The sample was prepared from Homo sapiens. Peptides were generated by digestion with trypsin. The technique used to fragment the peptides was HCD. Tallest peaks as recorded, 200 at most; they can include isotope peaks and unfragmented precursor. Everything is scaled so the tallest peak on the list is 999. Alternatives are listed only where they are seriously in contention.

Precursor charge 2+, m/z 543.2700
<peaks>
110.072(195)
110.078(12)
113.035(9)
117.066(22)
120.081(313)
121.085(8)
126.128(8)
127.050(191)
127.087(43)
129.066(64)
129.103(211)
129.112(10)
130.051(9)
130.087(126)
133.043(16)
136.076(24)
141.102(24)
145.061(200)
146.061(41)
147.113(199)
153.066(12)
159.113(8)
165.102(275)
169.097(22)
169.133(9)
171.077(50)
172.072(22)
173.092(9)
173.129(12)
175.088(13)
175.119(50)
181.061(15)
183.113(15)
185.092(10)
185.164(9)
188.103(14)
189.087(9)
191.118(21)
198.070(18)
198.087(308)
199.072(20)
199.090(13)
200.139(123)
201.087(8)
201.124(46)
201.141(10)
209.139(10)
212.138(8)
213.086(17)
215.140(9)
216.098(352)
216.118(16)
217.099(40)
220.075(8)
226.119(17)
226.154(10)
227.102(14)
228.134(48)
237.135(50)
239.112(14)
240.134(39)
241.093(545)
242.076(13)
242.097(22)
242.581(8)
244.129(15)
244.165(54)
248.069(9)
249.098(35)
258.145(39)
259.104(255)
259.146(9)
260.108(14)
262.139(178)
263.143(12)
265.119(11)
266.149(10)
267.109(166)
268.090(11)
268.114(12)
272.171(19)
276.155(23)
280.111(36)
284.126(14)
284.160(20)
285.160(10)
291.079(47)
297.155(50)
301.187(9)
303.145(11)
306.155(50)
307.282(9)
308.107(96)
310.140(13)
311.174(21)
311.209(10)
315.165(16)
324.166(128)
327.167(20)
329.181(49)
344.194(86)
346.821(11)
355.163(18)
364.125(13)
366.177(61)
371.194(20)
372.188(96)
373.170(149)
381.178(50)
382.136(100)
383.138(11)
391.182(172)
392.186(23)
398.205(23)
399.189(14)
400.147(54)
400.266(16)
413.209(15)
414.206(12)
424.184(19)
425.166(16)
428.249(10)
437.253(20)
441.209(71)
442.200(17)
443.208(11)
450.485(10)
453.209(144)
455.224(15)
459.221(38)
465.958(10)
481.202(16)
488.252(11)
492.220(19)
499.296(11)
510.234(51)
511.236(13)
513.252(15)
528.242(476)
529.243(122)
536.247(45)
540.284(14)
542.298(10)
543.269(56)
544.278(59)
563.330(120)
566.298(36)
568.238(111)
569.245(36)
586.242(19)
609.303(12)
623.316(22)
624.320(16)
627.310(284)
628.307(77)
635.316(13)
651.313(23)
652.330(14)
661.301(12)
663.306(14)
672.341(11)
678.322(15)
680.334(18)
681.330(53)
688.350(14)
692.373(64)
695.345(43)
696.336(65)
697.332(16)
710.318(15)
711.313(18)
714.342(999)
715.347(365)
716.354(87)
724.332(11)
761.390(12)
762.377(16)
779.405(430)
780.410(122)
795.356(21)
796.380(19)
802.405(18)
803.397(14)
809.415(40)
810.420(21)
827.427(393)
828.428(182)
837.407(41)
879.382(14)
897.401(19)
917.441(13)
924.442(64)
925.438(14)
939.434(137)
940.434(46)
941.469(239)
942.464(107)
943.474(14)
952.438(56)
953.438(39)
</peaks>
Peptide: (carb)-TNLSVHEDK
Conf.: 0.90
Close rivals: none found
PTMs: carbamylation on the N-terminus | Molecular formula: C44H72N14O18 | Explained intensity: 59% | Bonds covered: 8 of 8 | Precursor neutral mass: 1084.525 Da | Stretches of unproven order: none
Annotated peaks: {"110.072": "imm. H", "117.066": "a1", "129.103": "y1-H2O", "130.087": "y1-NH3", "145.061": "b1", "147.113": "y1", "173.129": "internal LS-CO", "183.113": "internal LS-H2O", "200.139": "internal NL-CO", "201.124": "internal LS", "201.141": "internal NL-CO M+1", "209.139": "internal VH-CO", "228.134": "internal NL", "237.135": "internal VH", "239.112": "internal HE-CO", "241.093": "b2-H2O", "242.076": "b2-NH3", "242.097": "b2-H2O M+1", "244.129": "y2-H2O", "249.098": "internal HE-H2O", "259.104": "b2", "260.108": "b2 M+1", "262.139": "y2", "263.143": "y2 M+1", "267.109": "internal HE", "268.114": "internal HE M+1", "297.155": "internal NLS-H2O", "306.155": "internal SVH-H2O", "315.165": "internal NLS", "324.166": "internal SVH", "344.194": "a3", "355.163": "b3-NH3", "364.125": "internal HED-H2O", "366.177": "internal VHE", "372.188": "b3", "373.170": "y3-H2O", "382.136": "internal HED", "383.138": "internal HED M+1", "391.182": "y3", "392.186": "y3 M+1", "437.253": "internal LSVH", "441.209": "b4-H2O", "453.209": "internal SVHE", "459.221": "b4", "481.202": "internal VHED", "510.234": "y4-H2O", "511.236": "y4-H2O M+1", "528.242": "y4", "529.243": "y4 M+1", "540.284": "b5-H2O", "543.269": "precursor^2+", "609.303": "y5-H2O", "627.310": "y5", "678.322": "b6-NH3", "695.345": "b6", "696.336": "y6-H2O", "714.342": "y6", "715.347": "y6 M+1", "716.354": "y6 M+2", "809.415": "y7-H2O", "810.420": "y7-H2O M+1", "827.427": "y7", "828.428": "y7 M+1", "924.442": "y8-NH3", "925.438": "y8-NH3 M+1", "941.469": "y8"}